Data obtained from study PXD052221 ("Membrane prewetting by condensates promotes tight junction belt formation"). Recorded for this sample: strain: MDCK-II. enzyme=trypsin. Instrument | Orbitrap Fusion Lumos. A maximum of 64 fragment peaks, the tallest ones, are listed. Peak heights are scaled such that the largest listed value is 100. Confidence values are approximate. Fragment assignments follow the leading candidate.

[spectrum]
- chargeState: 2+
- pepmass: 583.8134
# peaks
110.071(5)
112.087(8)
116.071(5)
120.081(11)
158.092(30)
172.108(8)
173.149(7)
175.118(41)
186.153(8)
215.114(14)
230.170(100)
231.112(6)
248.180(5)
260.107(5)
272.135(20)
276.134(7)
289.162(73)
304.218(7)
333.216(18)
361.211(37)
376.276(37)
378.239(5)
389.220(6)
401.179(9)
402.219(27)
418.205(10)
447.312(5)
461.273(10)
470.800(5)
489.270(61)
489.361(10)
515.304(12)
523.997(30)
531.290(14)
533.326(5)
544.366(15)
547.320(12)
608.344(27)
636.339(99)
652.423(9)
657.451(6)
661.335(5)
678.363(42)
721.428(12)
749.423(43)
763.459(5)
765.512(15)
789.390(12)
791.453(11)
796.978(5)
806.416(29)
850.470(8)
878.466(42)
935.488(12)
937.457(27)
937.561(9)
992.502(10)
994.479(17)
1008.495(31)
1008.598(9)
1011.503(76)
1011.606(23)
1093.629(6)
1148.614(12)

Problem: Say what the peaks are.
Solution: y1 +R (175.12); y3 +GG (289.16); y4 +E (418.21); y5 +I (531.29); y6 +F (678.36); y7 +Q (806.42); b1 +[+229.1629]-M (361.21); b2 +Q (489.27); b3 +F (636.34); b4 +I (749.42); b5 +E (878.47); b6 +G (935.49); b7 +G (992.50); y1-NH3 (158.09); y2-NH3 (215.11); y3-NH3 (272.14); y4-NH3 (401.18); y6-NH3 (661.34); y7-NH3 (789.39); a1 (333.22); a2 (461.27); a3 (608.34); a4 (721.43); a5 (850.47); int QF (276.13); int QFI (389.22); imm R-NH3 (112.09); imm F (120.08); tag ion (230.17)

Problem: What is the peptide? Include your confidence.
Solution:
1) [+229.1629]-MQFIEGGR (prob. 99%)

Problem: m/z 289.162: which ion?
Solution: mz=289.162; ion=y3; description=the last 3 residues (GGR), charge 1+